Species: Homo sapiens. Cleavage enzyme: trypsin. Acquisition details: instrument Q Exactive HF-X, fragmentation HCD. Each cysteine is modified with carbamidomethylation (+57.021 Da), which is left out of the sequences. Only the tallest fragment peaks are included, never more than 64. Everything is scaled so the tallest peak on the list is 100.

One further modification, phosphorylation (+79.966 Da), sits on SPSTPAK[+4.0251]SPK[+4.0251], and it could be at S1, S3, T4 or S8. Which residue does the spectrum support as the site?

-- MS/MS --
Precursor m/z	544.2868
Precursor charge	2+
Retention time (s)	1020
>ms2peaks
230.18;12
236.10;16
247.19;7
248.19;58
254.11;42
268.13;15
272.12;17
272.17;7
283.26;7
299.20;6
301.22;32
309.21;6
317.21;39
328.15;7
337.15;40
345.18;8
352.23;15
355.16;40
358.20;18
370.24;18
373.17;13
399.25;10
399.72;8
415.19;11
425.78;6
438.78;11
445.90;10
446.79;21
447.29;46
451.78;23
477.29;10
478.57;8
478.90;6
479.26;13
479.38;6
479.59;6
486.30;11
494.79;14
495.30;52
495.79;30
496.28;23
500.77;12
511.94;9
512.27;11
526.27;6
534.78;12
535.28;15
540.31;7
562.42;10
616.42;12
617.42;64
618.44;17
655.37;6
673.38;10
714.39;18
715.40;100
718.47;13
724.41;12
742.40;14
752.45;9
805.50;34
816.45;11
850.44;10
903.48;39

ion(s): y6(2+) at 358.20, b4 at 373.17 and y6 at 715.40 | fits: S8 | does not fit: T4. S8 accounts for b3 at 272.12, y6(2+) at 358.20 and y6 at 715.40, which S3 cannot do. S8 accounts for y6(2+) at 358.20, y6 at 715.40 and y8 at 903.48, which S1 cannot do. The modification resides on S8; written in full, SPSTPAK[+4.0251]S[+79.9663]PK[+4.0251].

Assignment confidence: 0.99
Peaks accounted for: 715.40 [y6]; 617.42 [y6-H3PO4]; 248.19 [y2]; 495.30 [parent-H3PO4(2+)]; 254.11 [b3-H2O]; 355.16 [b4-H2O]; 903.48 [y8]; 317.21 [y3-H3PO4]; 805.50 [y8-H3PO4]; 301.22 [int(PAK[+4.0251])]; 451.78 [y9-H3PO4(2+)]; 358.20 [y6(2+)]; 272.12 [b3]; 535.28 [parent-H2O(2+)]; 742.40 [b8-H3PO4]; 718.47 [y7-H3PO4]; 373.17 [b4]; 500.77 [y9(2+)]; 230.18 [y2-H2O]; 415.19 [y3]; 816.45 [y7]; 673.38 [b7]; 399.72 [y7-H2O(2+)]; 345.18 [a4]; 655.37 [b7-H2O]; 309.21 [y6-H3PO4(2+)]